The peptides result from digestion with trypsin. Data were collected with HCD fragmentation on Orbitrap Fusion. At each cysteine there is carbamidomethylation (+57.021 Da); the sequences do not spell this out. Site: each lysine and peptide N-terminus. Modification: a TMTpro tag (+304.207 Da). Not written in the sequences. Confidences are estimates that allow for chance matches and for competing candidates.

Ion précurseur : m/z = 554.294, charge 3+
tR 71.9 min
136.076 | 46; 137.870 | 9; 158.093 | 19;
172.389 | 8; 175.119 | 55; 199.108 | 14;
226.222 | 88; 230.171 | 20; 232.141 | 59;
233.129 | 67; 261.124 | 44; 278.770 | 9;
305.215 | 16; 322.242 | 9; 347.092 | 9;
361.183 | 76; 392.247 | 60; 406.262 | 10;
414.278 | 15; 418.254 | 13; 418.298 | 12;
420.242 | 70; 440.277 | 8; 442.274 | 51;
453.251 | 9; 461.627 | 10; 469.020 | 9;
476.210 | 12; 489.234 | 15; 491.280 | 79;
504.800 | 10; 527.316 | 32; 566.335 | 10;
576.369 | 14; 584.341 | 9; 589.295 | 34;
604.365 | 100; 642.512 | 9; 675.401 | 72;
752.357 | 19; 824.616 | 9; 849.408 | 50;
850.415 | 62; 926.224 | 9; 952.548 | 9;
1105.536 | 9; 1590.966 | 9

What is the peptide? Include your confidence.
DALAHPYLDEGR
Reliability: 99%

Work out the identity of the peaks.
136.08,imm(Y)
158.09,y1-NH3
175.12,y1
232.14,y2
233.13,internal-PY-CO
261.12,internal-PY
305.22,tag ion
361.18,y3
392.25,a1
420.24,b1
476.21,y4
489.23,internal-PYLD
491.28,b2
576.37,a3
589.30,y5
604.37,b3
675.40,b4
752.36,y6
849.41,y7

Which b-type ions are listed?
b1, b2, b3 and b4.